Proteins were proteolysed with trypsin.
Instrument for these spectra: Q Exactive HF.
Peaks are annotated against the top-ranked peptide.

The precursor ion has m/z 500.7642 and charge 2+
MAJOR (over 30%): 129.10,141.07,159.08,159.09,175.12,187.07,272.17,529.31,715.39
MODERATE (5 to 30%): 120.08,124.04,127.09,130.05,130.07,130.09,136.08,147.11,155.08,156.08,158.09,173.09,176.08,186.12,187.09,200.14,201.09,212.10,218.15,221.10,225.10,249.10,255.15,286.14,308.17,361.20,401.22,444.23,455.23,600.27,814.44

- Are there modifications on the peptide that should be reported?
  Nope.

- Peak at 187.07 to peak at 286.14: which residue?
  Measured gap 99.07 versus residue mass 99.07: a match to valine (V).

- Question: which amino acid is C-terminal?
  Arginine (R).

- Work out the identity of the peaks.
  y1 +R = 175.12; y2 +P = 272.17; y3 +E = 401.22; y4 +K = 529.31; y5 +W = 715.39; b2 +GE = 187.07; b3 +V = 286.14; y1-17 = 158.09; y2-17 = 255.15; a2 = 159.08; internal-WKE = 444.23; W immonium = 159.09

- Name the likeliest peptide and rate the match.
  GEVWKEPR [99%]

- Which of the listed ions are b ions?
  b2 and b3.

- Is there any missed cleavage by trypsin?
  1 missed: after K5.

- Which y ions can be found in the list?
  y1, y2, y3, y4 and y5.

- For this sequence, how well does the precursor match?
  The computed m/z is 500.7642; the error is therefore +0.1 ppm.